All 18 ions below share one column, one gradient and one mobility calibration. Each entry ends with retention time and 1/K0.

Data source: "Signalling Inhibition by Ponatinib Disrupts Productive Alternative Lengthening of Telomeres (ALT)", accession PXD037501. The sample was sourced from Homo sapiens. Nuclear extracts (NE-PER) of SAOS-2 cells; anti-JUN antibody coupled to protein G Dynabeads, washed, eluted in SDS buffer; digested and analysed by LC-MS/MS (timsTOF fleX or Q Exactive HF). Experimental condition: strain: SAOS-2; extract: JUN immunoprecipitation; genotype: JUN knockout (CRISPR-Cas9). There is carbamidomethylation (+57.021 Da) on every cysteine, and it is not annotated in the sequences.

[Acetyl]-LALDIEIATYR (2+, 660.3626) RT 81.1 min; 1/K0 = 0.951
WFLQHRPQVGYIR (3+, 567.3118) RT 42.5 min; 1/K0 = 0.844
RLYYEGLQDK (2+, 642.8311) RT 24.3 min; 1/K0 = 0.892
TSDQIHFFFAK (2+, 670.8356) RT 52.7 min; 1/K0 = 0.910
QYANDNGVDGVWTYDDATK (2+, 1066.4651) RT 51.6 min; 1/K0 = 1.114
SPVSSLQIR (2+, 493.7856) RT 30.5 min; 1/K0 = 0.785
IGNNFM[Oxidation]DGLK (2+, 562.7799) RT 28.8 min; 1/K0 = 0.827
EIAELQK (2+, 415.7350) RT 16.9 min; 1/K0 = 0.753
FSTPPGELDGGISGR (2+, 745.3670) RT 42.2 min; 1/K0 = 0.934
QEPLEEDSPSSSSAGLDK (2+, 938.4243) RT 29.8 min; 1/K0 = 1.047
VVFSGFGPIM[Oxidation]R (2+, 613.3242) RT 58.1 min; 1/K0 = 0.866
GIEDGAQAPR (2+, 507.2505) RT 15.0 min; 1/K0 = 0.802
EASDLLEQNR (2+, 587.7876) RT 24.2 min; 1/K0 = 0.832
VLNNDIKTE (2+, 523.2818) RT 18.8 min; 1/K0 = 0.803
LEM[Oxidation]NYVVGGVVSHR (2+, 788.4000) RT 31.4 min; 1/K0 = 1.005
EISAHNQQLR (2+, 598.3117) RT 11.5 min; 1/K0 = 0.865
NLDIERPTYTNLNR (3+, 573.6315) RT 38.4 min; 1/K0 = 0.761
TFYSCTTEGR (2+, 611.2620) RT 19.8 min; 1/K0 = 0.860